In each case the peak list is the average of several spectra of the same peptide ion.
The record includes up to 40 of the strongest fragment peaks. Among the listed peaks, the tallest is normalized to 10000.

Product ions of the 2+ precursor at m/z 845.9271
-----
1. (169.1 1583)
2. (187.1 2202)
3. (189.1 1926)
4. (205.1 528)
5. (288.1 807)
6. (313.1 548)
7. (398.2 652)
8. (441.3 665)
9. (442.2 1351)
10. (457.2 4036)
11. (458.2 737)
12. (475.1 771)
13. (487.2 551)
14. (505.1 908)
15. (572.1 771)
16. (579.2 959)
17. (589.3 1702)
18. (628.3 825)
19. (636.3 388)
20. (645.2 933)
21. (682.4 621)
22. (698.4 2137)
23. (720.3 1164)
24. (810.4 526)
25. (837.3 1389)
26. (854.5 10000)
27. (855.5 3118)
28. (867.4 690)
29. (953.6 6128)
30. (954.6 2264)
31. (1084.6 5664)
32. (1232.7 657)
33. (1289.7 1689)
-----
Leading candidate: SEGEGFMVGVQINPVK (highly likely)
Modified residues: none | Elemental formula: C74H119N19O24S | Calculated mass: 1689.8396 Da | Share of listed intensity explained: 74% | Order taken from the database: S1-E4, G5-F6, G9-V10, Q11-I12, N13-K16
Explained peaks: y8 (854.5), y9 (953.6), y10 (1084.6), y4 (457.2), y8 iso1 (855.5), y9 iso1 (954.6), y6 (698.4), a2 (189.1), b6-H2O (589.3), b8 (837.3), b5-H2O (442.2), b7-H2O (720.3), a6 (579.2), y12(2+) (645.2), y4 iso1 (458.2)

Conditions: The sample under study is from Zea mays. Ions fragmented via HCD. Fragments were measured at unit resolution, so match them within 0.5 m/z.